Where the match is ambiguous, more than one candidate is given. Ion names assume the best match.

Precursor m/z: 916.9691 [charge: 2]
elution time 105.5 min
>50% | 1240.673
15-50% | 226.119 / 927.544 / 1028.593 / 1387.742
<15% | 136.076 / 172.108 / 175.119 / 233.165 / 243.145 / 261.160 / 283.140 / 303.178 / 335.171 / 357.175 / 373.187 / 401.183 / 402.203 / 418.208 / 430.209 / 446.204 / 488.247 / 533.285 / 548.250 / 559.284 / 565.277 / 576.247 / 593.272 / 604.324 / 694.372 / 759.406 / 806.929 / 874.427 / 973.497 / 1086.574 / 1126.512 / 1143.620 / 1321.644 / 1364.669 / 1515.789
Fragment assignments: 175.119: y1 +R, 303.178: y2 +Q, 533.285: y4 +MV, 604.324: y5 +A, 927.544: y8 +PLL, 1028.593: y9 +T, 1143.620: y10 +D, 1240.673: y11 +P, 1387.742: y12 +F, 694.372: y12 2+, 1515.789: y13 +Q, 806.929: y14 2+ +P, 446.204: b4, 593.272: b5 +F, 576.247: b5-NH3, 418.208: a4, 565.277: a5, 226.119: int(PQ), 283.140: int(GPQ), 373.187: int(PQF), 430.209: int(GPQF), 136.076: Imm-Y
Proposed peptides:
#1 YGPQFPDTPLLAMVQR - high
Mods: none
Elemental formula: C84H129N21O23S
Monoisotopic mass: 1831.9291 Da
Precursor mass error: -3.0 ppm
Intensity explained: 78%
Backbone bonds with an ion: 11 of 15
Measured neutral mass: 1831.924 Da
Residues the ladder does not order: Y1-G2, P9-L11, M13-V14

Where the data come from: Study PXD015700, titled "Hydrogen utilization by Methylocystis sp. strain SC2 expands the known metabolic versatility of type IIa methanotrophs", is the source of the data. This one is from Methylocystis hydrogenophila. Recorded for this sample: strain: SC2; material: cells. Protease for the digest: trypsin. Acquisition instrument: Q Exactive.